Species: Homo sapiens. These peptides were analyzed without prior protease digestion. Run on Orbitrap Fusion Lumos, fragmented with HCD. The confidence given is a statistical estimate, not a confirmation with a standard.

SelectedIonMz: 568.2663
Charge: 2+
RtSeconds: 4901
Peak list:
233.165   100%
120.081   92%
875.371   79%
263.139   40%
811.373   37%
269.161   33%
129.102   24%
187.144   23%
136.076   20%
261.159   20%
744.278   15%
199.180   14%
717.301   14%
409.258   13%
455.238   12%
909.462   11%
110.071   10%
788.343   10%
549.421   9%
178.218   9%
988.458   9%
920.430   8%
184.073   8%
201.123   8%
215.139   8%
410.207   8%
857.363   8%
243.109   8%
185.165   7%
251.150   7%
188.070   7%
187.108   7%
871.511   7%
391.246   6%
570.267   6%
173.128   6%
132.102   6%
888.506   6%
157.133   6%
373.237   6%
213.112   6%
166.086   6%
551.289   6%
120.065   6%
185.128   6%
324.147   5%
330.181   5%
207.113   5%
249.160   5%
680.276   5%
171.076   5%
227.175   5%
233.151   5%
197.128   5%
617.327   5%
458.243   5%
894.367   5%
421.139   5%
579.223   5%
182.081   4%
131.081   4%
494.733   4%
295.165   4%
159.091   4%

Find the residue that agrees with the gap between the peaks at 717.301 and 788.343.
The gap comes to 71.042. The residue that fits is alanine (A), residue mass 71.037.

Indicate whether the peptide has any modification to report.
Yes. On the peptide: oxidation on M5.

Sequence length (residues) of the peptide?
9 amino acid residues.

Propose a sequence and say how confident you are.
FLSAM[Oxidation]DWHL
How sure: confident, 99%

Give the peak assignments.
a2 at 233.17 | F immonium at 120.08 | y7 at 875.37 | y7-CH4SO at 811.37 | y2 at 269.16 | b2 at 261.16 | y5 at 717.30 | y3 at 455.24 | H immonium at 110.07 | y6 at 788.34 | y8 at 988.46 | int(LS) at 201.12 | y7-H2O at 857.36 | y2-H2O at 251.15 | y4 at 570.27 | int(LS-CO) at 173.13 | y1 at 132.10 | int(WH) at 324.15 | b3-H2O at 330.18 | int(SAM[Oxidation]D) at 421.14 | y8(2+) at 494.73 | W immonium at 159.09

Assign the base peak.
Ion: a2. m/z: 233.165. Corresponds to the first 2 residues (FL), charge 1+, minus CO.